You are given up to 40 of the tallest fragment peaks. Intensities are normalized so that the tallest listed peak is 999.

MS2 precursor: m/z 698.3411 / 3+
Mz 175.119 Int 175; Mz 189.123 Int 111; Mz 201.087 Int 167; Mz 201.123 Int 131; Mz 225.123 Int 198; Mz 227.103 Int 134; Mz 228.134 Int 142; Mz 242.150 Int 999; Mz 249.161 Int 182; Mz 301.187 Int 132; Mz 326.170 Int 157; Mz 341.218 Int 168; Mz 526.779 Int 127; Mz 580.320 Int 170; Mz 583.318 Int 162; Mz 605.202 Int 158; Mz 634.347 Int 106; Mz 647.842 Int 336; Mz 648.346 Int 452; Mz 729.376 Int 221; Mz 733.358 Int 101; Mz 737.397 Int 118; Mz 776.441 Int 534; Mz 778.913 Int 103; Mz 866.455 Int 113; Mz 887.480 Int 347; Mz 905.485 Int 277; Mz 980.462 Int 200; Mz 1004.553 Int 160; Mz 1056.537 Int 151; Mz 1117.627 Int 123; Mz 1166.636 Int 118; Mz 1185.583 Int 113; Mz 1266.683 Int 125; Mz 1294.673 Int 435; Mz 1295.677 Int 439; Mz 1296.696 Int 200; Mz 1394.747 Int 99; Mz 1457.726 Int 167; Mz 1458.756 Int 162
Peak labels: 242.150: internal-VAA; 776.441: y8; 887.480: y9-18; 905.485: y9; 580.320: y6; 1004.553: y10; 605.202: b5; 326.170: internal-VEP; 301.187: y3; 1117.627: y11
Putative peptide: [+57.0215]-DTSEDIEELVEPVAAHGPK (unlikely, 15%) / DTSE[+57.0215]DIEELVEPVAAHGPK (unlikely, 5%) / D[+57.0215]TSEDIEELVEPVAAHGPK (unlikely, 5%) / DTSED[+57.0215]IEELVEPVAAHGPK (unlikely, 5%)
Same sequence; the site is what is uncertain.
Observed mass: 2092.001 Da

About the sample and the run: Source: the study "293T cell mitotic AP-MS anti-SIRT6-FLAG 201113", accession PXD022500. The specimen is from Homo sapiens. The sample: strain: HEK293T; material: cells; treatment: paclitaxel (mitotic arrest); time: mitosis; medium: DMEM with 10% fetal bovine serum; extract: anti-FLAG immunoprecipitation, in-gel digest. The proteins underwent trypsin digestion. Measured on Q Exactive HF (HCD).